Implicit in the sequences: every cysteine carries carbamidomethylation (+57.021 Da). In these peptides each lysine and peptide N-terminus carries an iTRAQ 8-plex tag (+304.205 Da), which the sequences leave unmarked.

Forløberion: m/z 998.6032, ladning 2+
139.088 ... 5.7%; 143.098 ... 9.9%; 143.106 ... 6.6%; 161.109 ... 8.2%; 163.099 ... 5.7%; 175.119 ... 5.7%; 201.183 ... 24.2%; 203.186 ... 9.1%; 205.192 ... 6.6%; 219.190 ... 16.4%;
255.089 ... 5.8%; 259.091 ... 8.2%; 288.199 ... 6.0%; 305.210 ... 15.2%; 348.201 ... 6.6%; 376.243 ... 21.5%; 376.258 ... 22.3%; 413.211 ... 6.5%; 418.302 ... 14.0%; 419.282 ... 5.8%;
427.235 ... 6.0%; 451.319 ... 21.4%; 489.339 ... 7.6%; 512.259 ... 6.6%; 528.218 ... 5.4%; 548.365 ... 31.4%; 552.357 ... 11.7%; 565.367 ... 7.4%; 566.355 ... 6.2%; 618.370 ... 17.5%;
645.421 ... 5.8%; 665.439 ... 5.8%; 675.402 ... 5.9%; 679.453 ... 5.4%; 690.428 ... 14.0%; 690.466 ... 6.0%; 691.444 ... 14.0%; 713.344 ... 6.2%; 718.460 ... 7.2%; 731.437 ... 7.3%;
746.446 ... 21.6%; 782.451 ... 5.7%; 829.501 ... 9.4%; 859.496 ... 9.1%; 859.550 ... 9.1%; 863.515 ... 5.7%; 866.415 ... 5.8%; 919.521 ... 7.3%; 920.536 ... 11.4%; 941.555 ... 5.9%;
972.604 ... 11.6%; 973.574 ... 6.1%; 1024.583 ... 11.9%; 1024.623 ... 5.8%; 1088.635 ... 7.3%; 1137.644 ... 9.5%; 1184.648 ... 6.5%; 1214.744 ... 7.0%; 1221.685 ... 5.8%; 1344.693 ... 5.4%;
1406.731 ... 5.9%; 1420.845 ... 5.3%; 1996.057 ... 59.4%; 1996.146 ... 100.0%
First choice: ALEGAIILESFPK
Match confidence: firm, 99%
Modifications: only the fixed ones
Formula: C79[13C]14H154N20[15N]2O25
Matched intensity: 21%
Bonds covered: 9 of 12
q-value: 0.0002
Measured neutral mass: 1995.192 Da
Peak identities: 548.365 -> y(2), 746.446 -> b(5), 376.243 -> b(1), 451.319 -> y(1), 618.370 -> b(3), 1024.583 -> y(6), 972.604 -> b(7), 489.339 -> b(2), 1214.744 -> b(9), 675.402 -> b(4)

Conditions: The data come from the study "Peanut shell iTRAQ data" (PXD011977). This one is from Arachis hypogaea. Sample details: run type: fraction series; material: shell; extract: high-pH reversed-phase peptide fraction; itraq channels: mixed treatment conditions. Enzymatic digestion was performed using trypsin. Instrument for these spectra: TripleTOF 5600.